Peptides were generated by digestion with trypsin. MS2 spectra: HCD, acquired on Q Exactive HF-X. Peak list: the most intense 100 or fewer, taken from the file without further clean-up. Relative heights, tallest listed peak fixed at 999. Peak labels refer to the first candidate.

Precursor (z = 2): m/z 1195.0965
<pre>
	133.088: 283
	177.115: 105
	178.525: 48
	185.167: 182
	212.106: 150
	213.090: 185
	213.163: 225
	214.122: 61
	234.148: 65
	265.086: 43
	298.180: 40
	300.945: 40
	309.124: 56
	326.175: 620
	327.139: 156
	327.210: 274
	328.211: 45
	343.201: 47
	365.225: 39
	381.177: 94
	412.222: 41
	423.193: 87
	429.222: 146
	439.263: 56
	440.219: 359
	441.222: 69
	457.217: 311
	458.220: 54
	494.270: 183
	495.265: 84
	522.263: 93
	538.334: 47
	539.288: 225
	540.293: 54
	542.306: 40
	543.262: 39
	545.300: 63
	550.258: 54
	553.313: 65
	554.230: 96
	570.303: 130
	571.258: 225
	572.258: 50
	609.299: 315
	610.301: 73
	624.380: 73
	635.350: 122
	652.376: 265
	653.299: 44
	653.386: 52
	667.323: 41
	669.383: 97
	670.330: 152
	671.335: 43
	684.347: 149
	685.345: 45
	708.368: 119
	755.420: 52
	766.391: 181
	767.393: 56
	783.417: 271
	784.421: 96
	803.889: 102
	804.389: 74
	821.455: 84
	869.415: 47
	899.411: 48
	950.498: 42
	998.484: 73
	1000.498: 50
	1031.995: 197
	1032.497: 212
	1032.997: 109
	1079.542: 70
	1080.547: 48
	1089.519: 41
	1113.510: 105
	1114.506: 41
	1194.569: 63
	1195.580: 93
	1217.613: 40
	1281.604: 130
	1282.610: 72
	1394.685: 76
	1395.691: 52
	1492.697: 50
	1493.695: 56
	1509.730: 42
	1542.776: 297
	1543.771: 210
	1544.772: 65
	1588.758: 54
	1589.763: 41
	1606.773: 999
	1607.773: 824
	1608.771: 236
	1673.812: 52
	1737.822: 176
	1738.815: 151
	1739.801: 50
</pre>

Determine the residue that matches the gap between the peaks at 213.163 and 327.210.
The spacing of 114.047 matches asparagine (N), whose residue mass is 114.043.

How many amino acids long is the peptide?
Length: 21 residues.

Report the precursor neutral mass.
It is 2388.178 Da, since (m/z − 1.00728) × 2 gives that value.

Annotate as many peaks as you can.
234.148  y2
494.270  y4
609.299  y5
708.368  y6
821.455  y7
950.498  y8
1079.542  y9
1281.604  y11
1394.685  y12
1509.730  y13
1606.773  y14
803.889  y14++
1737.822  y15
869.415  y15++
1031.995  y18++
213.163  b2
327.210  b3
539.288  b5
652.376  b6
783.417  b7
545.300  y5-CH4SO
1217.613  y11-CH4SO
1492.697  y13-NH3
1542.776  y14-CH4SO
1588.758  y14-H2O
1673.812  y15-CH4SO
522.263  b5-NH3
635.350  b6-NH3
766.391  b7-NH3
185.167  a2
624.380  a6
755.420  a7
212.106  internal NP
213.090  internal PD
214.122  internal VN
326.175  internal PDL
440.219  internal NPDL
457.217  internal PDLM
328.211  b3 isotope
441.222  internal NPDL isotope
458.220  internal PDLM isotope
540.293  b5 isotope
610.301  y5 isotope
767.393  b7-NH3 isotope
784.421  b7 isotope
804.389  y14++ isotope
1032.497  y18++ isotope
1032.997  y18++ 2nd isotope
1080.547  y9 isotope
1282.610  y11 isotope
1395.691  y12 isotope
1493.695  y13-NH3 isotope
1543.771  y14-CH4SO isotope
1544.772  y14-CH4SO 2nd isotope
1589.763  y14-H2O isotope
1607.773  y14 isotope
1608.771  y14 2nd isotope
1738.815  y15 isotope

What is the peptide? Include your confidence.
IVNPDLMPDLSDEELVDLM[+15.9949]SK
Confidence: 0.99

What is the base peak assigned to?
The ion y14 accounts for m/z 1606.773: the last 14 residues (PDLSDEELVDLMSK), charge 1+.